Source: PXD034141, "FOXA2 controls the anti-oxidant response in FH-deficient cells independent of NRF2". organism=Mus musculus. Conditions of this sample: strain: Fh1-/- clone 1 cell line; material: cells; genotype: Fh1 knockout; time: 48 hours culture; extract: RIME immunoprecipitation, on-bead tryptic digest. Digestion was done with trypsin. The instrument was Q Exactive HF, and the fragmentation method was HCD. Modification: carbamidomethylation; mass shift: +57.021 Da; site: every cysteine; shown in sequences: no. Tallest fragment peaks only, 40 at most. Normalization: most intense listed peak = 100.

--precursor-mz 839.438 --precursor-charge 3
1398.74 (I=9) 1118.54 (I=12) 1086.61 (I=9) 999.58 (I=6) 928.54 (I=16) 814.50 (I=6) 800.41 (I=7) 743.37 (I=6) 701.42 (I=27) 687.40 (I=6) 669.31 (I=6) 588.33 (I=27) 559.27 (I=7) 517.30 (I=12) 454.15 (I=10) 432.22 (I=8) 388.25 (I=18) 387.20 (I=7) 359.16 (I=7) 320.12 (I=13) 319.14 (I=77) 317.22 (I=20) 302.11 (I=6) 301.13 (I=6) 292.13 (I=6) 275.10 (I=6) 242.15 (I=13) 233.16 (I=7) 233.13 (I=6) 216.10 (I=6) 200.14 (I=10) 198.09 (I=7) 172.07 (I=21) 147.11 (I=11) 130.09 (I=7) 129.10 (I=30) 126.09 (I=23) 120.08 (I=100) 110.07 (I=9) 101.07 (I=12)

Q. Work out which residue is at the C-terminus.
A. Lysine, K.

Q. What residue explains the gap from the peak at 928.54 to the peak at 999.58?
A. Difference 71.04, in line with alanine (A) (residue mass 71.04).

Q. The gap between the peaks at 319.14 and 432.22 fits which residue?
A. The two peaks differ by 113.08; this matches leucine or isoleucine (L/I), residue mass 113.08.

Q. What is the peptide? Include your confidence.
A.
* NGFIQSLKDDPSQSANLLAEAK(ac)K (90%)

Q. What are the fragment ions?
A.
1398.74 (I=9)[y13] 1118.54 (I=12)[b10] 1086.61 (I=9)[y10] 999.58 (I=6)[y9] 928.54 (I=16)[y8] 814.50 (I=6)[y7] 800.41 (I=7)[none] 743.37 (I=6)[b7-NH3] 701.42 (I=27)[y6] 687.40 (I=6)[none] 669.31 (I=6)[none] 588.33 (I=27)[y5] 559.27 (I=7)[none] 517.30 (I=12)[y4] 454.15 (I=10)[none] 432.22 (I=8)[b4] 388.25 (I=18)[y3] 387.20 (I=7)[none] 359.16 (I=7)[int KDD] 320.12 (I=13)[none] 319.14 (I=77)[b3] 317.22 (I=20)[y2] 302.11 (I=6)[b3-NH3] 301.13 (I=6)[b3-H2O] 292.13 (I=6)[none] 275.10 (I=6)[none] 242.15 (I=13)[int IQ] 233.16 (I=7)[none] 233.13 (I=6)[none] 216.10 (I=6)[int QS] 200.14 (I=10)[none] 198.09 (I=7)[int QS-H2O] 172.07 (I=21)[b2] 147.11 (I=11)[y1] 130.09 (I=7)[y1-NH3] 129.10 (I=30)[y1-H2O] 126.09 (I=23)[immonium K(ac)-NH3] 120.08 (I=100)[immonium F] 110.07 (I=9)[none] 101.07 (I=12)[immonium Q]